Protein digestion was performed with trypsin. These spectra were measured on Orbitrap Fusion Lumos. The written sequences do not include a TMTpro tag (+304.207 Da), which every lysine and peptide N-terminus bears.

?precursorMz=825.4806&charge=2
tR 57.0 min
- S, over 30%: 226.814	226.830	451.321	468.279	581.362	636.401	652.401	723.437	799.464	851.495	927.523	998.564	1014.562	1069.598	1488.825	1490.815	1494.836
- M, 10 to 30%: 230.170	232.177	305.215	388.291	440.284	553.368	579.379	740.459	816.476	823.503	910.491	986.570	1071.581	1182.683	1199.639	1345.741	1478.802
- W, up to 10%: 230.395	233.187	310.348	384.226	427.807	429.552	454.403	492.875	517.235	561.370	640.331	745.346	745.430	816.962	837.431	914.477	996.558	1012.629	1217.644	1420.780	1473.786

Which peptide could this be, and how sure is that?
YLAAQYGQK (0.99)

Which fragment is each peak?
[(451.321, "y1 +K"), (579.379, "y2 +Q"), (636.401, "y3 +G"), (799.464, "y4 +Y"), (927.523, "y5 +Q"), (998.564, "y6 +A"), (1069.598, "y7 +A"), (1182.683, "y8 +L"), (468.279, "b1 +Y"), (581.362, "b2 +L"), (652.401, "b3 +A"), (723.437, "b4 +A"), (851.495, "b5 +Q"), (1014.562, "b6 +Y"), (1071.581, "b7 +G"), (1199.639, "b8 +Q"), (561.370, "y2-H2O"), (910.491, "y5-NH3"), (440.284, "a1"), (553.368, "a2"), (823.503, "a5"), (986.570, "a6"), (816.476, "precursor-H2O++"), (816.962, "precursor-NH3++"), (384.226, "int. LAAQ"), (305.215, "intact tag")]

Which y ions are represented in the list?
y1, y2, y3, y4, y5, y6, y7 and y8.

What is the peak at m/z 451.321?
Ion: y1. m/z: 451.321. Corresponds to the last residue (K), charge 1+.

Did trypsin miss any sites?
Zero.